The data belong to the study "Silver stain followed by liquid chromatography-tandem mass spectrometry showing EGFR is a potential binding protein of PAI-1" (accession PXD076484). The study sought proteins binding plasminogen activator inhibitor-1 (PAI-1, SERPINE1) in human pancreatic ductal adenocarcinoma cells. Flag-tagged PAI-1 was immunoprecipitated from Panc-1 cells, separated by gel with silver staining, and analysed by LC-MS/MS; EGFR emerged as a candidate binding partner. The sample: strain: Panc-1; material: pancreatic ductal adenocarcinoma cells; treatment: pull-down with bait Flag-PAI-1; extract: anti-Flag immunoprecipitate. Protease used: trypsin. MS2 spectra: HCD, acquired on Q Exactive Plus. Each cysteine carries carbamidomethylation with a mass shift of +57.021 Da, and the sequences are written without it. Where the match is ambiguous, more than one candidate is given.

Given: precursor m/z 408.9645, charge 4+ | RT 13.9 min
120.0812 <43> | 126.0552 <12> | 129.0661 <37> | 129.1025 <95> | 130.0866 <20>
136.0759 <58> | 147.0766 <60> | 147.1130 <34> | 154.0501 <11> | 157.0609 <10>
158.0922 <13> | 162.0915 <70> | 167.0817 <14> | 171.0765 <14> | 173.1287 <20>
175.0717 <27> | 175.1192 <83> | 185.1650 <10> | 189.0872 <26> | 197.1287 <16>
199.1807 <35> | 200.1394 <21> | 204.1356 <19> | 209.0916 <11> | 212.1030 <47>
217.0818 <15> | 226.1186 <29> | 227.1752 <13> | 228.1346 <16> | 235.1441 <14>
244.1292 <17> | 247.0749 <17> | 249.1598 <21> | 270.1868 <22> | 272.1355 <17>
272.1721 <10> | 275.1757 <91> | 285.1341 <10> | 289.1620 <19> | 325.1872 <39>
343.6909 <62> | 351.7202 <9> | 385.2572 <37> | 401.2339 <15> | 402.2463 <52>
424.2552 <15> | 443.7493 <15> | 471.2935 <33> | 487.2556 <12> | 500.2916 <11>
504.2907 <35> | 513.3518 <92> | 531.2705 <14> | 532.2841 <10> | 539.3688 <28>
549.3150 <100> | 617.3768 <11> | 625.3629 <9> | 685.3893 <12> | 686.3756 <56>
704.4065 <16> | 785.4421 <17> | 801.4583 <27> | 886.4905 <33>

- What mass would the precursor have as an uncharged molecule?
  1631.829 Da [(m/z − 1.00728) × 4].

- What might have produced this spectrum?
  SSSEDKITVHFINR
Estimated confidence: almost certain
Next best: none close

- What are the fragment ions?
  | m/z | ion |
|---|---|
| 120.0812 | F immonium |
| 147.0766 | a2 |
| 157.0609 | b2-H2O |
| 158.0922 | y1-NH3 |
| 175.0717 | b2 |
| 175.1192 | y1 |
| 272.1355 | y2-NH3 |
| 289.1620 | y2 |
| 343.6909 | y5^2 |
| 402.2463 | y3 |
| 443.7493 | y7^2 |
| 500.2916 | y8^2 |
| 532.2841 | y4-NH3 |
| 549.3150 | y4 |
| 686.3756 | y5 |
| 785.4421 | y6 |
| 886.4905 | y7 |

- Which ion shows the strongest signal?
  m/z 549.3150 is y4: the last 4 residues (FINR), charge 1+.

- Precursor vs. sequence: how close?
  Theory gives m/z 408.9640; the error is then +1.3 ppm.

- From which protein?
  Adrenodoxin, mitochondrial (FDX1, P10109), residues 61 to 74.

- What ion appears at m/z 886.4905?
  For m/z 886.4905, the assignment is y7: the last 7 residues (TVHFINR), charge 1+.